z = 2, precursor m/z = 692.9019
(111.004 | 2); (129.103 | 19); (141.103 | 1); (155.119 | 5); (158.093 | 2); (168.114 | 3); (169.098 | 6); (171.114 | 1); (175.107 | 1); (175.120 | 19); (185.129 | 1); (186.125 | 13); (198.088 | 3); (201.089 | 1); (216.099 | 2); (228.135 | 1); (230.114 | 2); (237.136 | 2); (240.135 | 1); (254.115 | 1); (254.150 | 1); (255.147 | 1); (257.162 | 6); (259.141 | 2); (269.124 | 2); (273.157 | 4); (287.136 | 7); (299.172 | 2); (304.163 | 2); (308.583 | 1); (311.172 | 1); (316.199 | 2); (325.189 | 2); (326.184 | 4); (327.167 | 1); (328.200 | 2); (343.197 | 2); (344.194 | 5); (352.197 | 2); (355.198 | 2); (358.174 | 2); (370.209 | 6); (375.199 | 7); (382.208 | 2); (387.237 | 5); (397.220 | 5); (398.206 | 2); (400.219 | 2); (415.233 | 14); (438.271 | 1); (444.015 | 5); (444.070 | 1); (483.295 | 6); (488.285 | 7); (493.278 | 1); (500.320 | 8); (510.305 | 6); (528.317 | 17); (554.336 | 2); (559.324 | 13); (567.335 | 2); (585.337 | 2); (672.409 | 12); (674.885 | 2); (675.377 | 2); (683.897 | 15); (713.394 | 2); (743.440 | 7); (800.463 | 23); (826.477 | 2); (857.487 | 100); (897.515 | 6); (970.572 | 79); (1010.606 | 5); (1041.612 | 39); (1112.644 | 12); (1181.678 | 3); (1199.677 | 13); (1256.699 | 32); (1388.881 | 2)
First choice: KGSAALGGALALAER, probability 0.99
Modified residues: none | Calculated mass: 1383.7834 Da | Precursor error: +4.2 ppm | Bond coverage: 14 of 14 | Protein: Mitotic-spindle organizing protein 2B (MZT2B, Q6NZ67) | Position in protein: 110-124 | Observed mass: 1383.789 Da | Residues the ladder does not order: none
Peak identities: 158.093 -> y1-NH3 | 168.114 -> b2-H2O | 169.098 -> b2-NH3 | 171.114 -> internal LG | 175.120 -> y1 | 185.129 -> internal AL | 186.125 -> b2 | 198.088 -> internal GSA-H2O | 201.089 -> internal AE | 216.099 -> internal GSA | 228.135 -> internal LGG | 230.114 -> internal SAA | 255.147 -> b3-H2O | 273.157 -> b3 | 287.136 -> y2-NH3 | 299.172 -> internal ALGG | 304.163 -> y2 | 316.199 -> a4 | 326.184 -> b4-H2O | 327.167 -> b4-NH3 | 343.197 -> internal SAAL | 344.194 -> b4 | 358.174 -> y3-NH3 | 375.199 -> y3 | 387.237 -> a5 | 397.220 -> b5-H2O | 398.206 -> b5-NH3 | 415.233 -> b5 | 488.285 -> y4 | 500.320 -> a6 | 510.305 -> b6-H2O | 528.317 -> b6 | 559.324 -> y5 | 567.335 -> b7-H2O | 585.337 -> b7 | 672.409 -> y6 | 683.897 -> precursor-H2O(2+) | 713.394 -> b9 | 743.440 -> y7 | 800.463 -> y8 | 826.477 -> b10 | 857.487 -> y9 | 897.515 -> b11 | 970.572 -> y10 | 1010.606 -> b12 | 1041.612 -> y11 | 1112.644 -> y12 | 1181.678 -> y13-H2O | 1199.677 -> y13 | 1256.699 -> y14

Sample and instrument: The sample was sourced from Homo sapiens. Fragmentation was carried out by HCD.